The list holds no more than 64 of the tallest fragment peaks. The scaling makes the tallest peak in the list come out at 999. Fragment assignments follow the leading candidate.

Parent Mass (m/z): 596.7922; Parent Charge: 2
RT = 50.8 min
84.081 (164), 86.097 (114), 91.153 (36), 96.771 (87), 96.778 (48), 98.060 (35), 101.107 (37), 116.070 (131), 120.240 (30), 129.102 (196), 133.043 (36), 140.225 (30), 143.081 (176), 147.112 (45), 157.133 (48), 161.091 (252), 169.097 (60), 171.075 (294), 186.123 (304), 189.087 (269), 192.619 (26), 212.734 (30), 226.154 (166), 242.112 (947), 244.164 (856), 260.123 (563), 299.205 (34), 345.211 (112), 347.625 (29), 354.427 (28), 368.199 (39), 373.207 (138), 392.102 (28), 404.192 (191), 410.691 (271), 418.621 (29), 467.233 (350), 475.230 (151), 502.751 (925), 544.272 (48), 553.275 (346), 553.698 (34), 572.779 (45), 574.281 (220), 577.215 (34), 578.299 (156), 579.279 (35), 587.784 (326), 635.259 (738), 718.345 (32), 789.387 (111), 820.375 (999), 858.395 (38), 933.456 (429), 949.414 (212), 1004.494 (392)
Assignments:
147.112,y1
244.164,y2
404.192,y3
475.230,y4
635.259,y5
820.375,y6
410.691,y6++
933.456,y7
467.233,y7++
1004.494,y8
502.751,y8++
553.275,y9++
189.087,b2
260.123,b3
373.207,b4
718.345,b6
789.387,b7
949.414,b8
129.102,y1-H2O
226.154,y2-H2O
544.272,y9-H2O++
171.075,b2-H2O
242.112,b3-H2O
161.091,a2
345.211,a4
587.784,prec-H2O++
299.205,internal-IK[+57.0215]
392.102,internal-C[+57.0215]AC[+57.0215]
577.215,internal-K[+57.0215]C[+57.0215]AC[+57.0215]
84.081,immonium K-NH3
86.097,immonium L/I
101.107,immonium K
133.043,immonium C(cam)
Potential peptides:
* STAIK[+57.0215]C[+57.0215]AC[+57.0215]PK - very likely, 90%
Modified residues: carbamidomethylation on K5, carbamidomethylation on C6 and carbamidomethylation on C8
Neutral mass: 1191.570 Da
Order not fixed by the main ion series: none

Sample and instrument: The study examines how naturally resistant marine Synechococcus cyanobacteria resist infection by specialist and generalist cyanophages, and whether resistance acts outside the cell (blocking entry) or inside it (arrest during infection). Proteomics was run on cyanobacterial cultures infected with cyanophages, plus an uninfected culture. Conditions of this sample: organism: Synechococcus; treatment: cyanophage infection. Digestion was done with trypsin. Instrument and fragmentation method: Q Exactive, HCD.